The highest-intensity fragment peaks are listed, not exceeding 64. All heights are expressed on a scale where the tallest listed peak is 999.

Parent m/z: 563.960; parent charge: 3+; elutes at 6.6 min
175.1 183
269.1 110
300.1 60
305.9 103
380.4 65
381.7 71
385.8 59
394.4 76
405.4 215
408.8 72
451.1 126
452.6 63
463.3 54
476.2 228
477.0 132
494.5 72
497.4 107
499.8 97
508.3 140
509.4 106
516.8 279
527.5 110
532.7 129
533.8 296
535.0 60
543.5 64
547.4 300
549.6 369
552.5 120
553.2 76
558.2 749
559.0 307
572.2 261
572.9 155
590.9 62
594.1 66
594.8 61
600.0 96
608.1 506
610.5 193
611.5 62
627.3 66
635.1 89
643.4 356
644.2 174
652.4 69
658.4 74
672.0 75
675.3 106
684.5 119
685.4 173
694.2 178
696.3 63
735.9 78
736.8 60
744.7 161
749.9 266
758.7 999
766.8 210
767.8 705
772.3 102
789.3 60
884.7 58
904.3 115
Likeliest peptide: [TMT6plex]-RQLC[Carbamidomethyl]GGNQAATER [0.99]
Formula: C64[13C]4H117N24[15N]O23S; Monoisotopic mass: 1688.8579 Da; Share of listed intensity explained: 46%; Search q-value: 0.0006; Measured neutral mass: 1688.858 Da; Stretches of unproven order: R1-L3
What each peak is: {"b12^2": 758.7, "precursor-H2O^3": 558.2, "b9^2": 608.1, "b10^2": 643.4, "y5": 547.4, "b8^2": 572.2, "y4": 476.2, "y3": 405.4, "b3-NH3": 610.5, "y1": 175.1, "b11^2": 694.2, "b7^2": 508.3, "y10^2": 532.7, "b2-NH3": 497.4, "y6": 675.3, "b4^2": 394.4, "y6-NH3": 658.4, "b3": 627.3, "b3-NH3 iso1": 611.5, "y7": 789.3}

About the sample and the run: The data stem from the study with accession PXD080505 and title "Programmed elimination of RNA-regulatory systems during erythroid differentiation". The study covers Homo sapiens and Mus musculus. The sample: material: sorted blood reticulocytes; method: TMT multiplexed, SPS-MS3 with FAIMS; fraction: BPRP fraction 10. The enzyme used for digestion was trypsin. The spectra were recorded with CID fragmentation. The fragment scans are low resolution (about ±0.5 m/z).